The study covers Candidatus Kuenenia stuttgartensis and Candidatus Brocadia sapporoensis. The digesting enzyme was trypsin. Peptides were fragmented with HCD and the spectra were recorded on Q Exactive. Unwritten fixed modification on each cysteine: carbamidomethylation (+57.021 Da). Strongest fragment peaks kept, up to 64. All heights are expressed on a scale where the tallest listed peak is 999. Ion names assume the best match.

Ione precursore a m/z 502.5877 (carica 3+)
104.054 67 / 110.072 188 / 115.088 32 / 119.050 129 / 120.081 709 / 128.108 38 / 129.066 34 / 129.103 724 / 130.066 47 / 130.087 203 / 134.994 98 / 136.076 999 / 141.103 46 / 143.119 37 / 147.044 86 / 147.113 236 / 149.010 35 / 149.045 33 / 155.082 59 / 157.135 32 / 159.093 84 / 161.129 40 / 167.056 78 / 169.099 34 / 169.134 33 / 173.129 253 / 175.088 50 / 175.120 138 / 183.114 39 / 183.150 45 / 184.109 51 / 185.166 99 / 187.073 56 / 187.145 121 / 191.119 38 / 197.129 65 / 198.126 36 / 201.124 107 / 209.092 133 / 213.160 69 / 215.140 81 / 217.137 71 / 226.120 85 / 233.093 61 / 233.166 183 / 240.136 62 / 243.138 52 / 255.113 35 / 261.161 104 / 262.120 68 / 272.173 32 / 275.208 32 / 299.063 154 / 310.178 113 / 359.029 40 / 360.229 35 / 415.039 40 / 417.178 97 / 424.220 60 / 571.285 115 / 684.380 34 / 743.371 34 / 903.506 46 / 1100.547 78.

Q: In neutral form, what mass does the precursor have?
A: With 1.00728 as the proton mass, (m/z − 1.00728) × 3 = 1504.741 Da.

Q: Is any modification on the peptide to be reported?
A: No, none to report.

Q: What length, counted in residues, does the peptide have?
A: The peptide has 12 residues.

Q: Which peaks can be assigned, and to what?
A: 147.113 is y1 +K, 310.178 is y2 +Y, 424.220 is y3 +N, 571.285 is y4 +F, 684.380 is y5 +I, 1100.547 is y9, 129.103 is y1-H2O, 130.087 is y1-NH3, 417.178 is internal-PGFD, 120.081 is imm(F), 136.076 is imm(Y)

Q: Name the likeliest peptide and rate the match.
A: YNKPGFDIFNYK [0.99]

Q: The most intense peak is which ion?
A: mz=136.076; ion=imm(Y); description=the immonium ion of tyrosine